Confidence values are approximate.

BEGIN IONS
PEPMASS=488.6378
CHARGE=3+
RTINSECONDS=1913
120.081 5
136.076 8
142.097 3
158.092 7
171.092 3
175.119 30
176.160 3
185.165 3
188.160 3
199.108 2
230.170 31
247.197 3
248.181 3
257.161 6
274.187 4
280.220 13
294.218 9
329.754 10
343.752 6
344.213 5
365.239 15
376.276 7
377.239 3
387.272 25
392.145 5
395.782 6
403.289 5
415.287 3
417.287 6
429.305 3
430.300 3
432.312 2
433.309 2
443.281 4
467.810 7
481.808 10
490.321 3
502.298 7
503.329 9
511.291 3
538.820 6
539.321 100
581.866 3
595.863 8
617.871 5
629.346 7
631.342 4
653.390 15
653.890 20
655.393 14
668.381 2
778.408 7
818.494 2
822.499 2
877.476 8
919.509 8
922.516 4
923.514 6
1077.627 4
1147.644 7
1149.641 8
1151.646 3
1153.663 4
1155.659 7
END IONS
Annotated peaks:
175.119 → y1
274.187 → y2
387.272 → y3
502.298 → y4
631.342 → y5
778.408 → y6
877.476 → y7
294.218 → b1^2+
343.752 → b2^2+
417.287 → b3^2+
481.808 → b4^2+
1077.627 → b5
539.321 → b5^2+
595.863 → b6^2+
158.092 → y1-NH3
257.161 → y2-NH3
392.145 → int(FED)
120.081 → F immonium
230.170 → tag ion
Best candidate: [+229.1629]-K[+229.1629]VFEDIVR
How sure: near certain, 99%
Modifications: a TMT 6/10/11-plex tag on the N-terminus and a TMT 6/10/11-plex tag on K1; Molecular formula: C62[13C]8H116N14[15N]2O17; Intensity explained: 52%; Bonds covered: 7 of 7; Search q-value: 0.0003; Protein: Inositol polyphosphate 5-phosphatase OCRL (Ocrl, D3ZGS3); Organism: Rattus norvegicus

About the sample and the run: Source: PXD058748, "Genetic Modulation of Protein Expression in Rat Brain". Sample: Rattus norvegicus. Sample conditions: material: whole brain. Proteins were cut into peptides with trypsin. Fragmentation was carried out by HCD, with Orbitrap Fusion as the instrument.